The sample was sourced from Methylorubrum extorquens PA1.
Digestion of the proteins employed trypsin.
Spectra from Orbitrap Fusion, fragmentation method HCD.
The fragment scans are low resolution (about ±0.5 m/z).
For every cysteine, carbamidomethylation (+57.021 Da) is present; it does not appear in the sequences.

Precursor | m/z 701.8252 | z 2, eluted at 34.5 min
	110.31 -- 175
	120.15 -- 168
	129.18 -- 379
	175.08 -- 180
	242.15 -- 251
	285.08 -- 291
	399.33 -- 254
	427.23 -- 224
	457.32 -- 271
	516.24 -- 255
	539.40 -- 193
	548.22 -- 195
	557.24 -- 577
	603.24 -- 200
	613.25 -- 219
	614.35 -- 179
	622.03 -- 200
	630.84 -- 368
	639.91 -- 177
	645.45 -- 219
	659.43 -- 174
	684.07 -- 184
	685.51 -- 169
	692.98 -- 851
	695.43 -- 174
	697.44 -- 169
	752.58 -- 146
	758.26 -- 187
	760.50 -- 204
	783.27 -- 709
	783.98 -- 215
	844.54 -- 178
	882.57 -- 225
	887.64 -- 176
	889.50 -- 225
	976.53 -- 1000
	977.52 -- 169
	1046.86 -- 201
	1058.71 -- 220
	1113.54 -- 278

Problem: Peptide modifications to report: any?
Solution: No, nothing to report.

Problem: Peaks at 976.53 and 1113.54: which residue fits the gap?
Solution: The gap is 137.01, which matches histidine (H), residue mass 137.06.

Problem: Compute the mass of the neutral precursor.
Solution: 1401.636 Da [(m/z − 1.00728) × 2].

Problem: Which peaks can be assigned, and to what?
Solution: 120.15 = imm(F) | 175.08 = y1 | 399.33 = a4 | 427.23 = b4 | 516.24 = y4 | 557.24 = y9^2 | 622.03 = y10-H2O^2 | 630.84 = y10^2 | 645.45 = y5 | 692.98 = prec-H2O^2 | 758.26 = b7 | 760.50 = y6 | 889.50 = y7 | 976.53 = y8 | 977.52 = y8 M+1 | 1113.54 = y9

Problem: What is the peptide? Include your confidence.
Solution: AAFHSEDEPMLR
Reliability: 99%

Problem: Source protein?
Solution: Dihydroorotase (KEC54_24080, A0AAX3WFD1), residues 178 to 189 (other genes whose proteins hold it: 2).

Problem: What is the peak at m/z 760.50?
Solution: m/z 760.50 is labelled y6, which refers to the last 6 residues (DEPMLR), charge 1+.